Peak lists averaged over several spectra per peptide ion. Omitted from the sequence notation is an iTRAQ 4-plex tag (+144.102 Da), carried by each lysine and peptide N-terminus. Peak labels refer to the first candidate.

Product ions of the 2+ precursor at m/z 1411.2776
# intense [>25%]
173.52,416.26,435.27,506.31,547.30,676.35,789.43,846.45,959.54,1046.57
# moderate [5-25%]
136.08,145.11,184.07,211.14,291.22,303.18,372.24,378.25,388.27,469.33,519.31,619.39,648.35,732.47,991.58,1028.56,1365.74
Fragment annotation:
291.22: y1 +K
378.25: y2 +S
435.27: y3 +G
506.31: y4 +A
619.39: y5 +L
732.47: y6 +L
991.58: y8 +MQ
1365.74: y12
303.18: b2 +GT
416.26: b3 +L
547.30: b4 +M
676.35: b5 +E
789.43: b6 +L
846.45: b7 +G
959.54: b8 +I
1046.57: b9 +S
1028.56: b9-H2O
388.27: a3
519.31: a4
648.35: a5
211.14: internal PI
145.11: tag ion
Proposed peptide: GTLMELGISPIVTSGMVMQLLAGSK, probability 0.99
PTMs: only the fixed ones
Formula: C118[13C]6H217N29[15N]2O36S3
Monoisotopic mass: 2820.5407 Da
Cleavages seen: 16 of 24

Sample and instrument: This sample is of Plasmodium falciparum origin. Ions fragmented via HCD.